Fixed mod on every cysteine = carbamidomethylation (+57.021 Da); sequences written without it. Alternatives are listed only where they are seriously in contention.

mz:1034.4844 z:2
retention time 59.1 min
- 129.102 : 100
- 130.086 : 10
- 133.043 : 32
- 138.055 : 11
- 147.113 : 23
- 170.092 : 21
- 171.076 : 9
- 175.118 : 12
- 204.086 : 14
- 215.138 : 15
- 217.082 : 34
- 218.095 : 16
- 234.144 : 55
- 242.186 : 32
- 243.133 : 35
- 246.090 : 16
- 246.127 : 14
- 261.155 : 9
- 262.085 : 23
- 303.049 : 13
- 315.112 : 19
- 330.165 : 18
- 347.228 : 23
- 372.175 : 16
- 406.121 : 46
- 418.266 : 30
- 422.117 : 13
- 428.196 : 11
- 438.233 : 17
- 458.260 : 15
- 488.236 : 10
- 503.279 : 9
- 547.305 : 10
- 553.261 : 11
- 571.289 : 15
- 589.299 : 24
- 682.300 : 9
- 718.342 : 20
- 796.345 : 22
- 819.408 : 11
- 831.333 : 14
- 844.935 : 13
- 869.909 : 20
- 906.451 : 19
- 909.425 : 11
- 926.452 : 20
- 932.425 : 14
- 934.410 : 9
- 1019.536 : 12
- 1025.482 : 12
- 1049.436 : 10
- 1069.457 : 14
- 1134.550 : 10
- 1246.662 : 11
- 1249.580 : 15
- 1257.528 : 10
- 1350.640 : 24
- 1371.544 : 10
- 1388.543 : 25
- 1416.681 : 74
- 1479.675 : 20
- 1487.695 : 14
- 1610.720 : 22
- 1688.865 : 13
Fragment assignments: 147.11: y1 +K | 234.14: y2 +S | 347.23: y3 +I | 418.27: y4 +A | 547.31: y5 +E | 906.45: y9 | 1019.54: y10 +L | 1134.55: y11 +D | 1350.64: y13 +TD | 1479.68: y14 +E | 1610.72: y15 +M | 869.91: y16^2 +K | 926.45: y17^2 +L | 217.08: b2 +SE | 330.17: b3 +L | 458.26: b4 +K | 589.30: b5 +M | 718.34: b6 +E | 934.41: b8 +TD | 1049.44: b9 +D | 129.10: y1-H2O | 130.09: y1-NH3 | 571.29: b5-H2O | 1025.48: p-H2O^2
Proposed sequence: SELKMETDDLSSNAEAISK, probability 90%
Chemical formula: C84H142N22O36S | Monoisotopic mass: 2066.9678 Da | Error: -6.5 ppm | Intensity explained: 44% | Precursor neutral mass: 2066.954 Da

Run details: The sample originates from Homo sapiens. Recorded for this sample: method: strong cation exchange fractionation; extract: strong cation exchange peptide fraction; fraction: SCX fraction 3. Protease for the digest: trypsin. Note that fragmentation was by HCD.